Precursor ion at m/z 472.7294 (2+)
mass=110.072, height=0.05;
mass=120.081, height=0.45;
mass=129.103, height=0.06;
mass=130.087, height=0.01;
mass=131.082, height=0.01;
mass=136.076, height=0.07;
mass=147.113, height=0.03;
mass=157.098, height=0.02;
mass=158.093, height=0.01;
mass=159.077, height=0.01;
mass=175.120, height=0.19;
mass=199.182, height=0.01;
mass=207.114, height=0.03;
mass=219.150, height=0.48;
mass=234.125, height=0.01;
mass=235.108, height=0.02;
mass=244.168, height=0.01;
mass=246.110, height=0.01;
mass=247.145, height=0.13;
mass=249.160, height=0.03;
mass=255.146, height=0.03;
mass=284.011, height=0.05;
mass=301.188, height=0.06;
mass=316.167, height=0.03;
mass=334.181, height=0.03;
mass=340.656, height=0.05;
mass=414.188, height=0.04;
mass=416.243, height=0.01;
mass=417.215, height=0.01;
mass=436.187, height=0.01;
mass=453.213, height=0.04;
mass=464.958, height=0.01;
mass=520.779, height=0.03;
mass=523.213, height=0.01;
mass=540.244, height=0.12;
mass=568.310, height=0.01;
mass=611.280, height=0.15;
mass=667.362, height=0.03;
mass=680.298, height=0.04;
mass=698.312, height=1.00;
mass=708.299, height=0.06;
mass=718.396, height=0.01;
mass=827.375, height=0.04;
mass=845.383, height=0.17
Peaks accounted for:
ion	m/z
immonium F	120.081
int SA-CO	131.082
immonium Y	136.076
y(1)-NH3	158.093
int SA	159.077
y(1)	175.120
int FS-CO	207.114
a(2)	219.150
int FS	235.108
int SAS	246.110
b(2)	247.145
b(3)-H2O	316.167
b(3)	334.181
y(6)-H2O(2+)	340.656
y(7)-H2O(2+)	414.188
y(3)-NH3	436.187
y(3)	453.213
y(4)-NH3	523.213
y(4)	540.244
y(5)	611.280
y(6)-H2O	680.298
y(6)	698.312
y(7)-H2O	827.375
y(7)	845.383
Potential peptides:
#1 VFSASYDR (99%)
Modifications: none; Elemental formula: C42H61N11O14; Error: +4.5 ppm; Taxon: Homo sapiens; Measured neutral mass: 943.444 Da

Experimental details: The analysed material came from Homo sapiens. The sample was digested using trypsin. The data were collected using HCD fragmentation.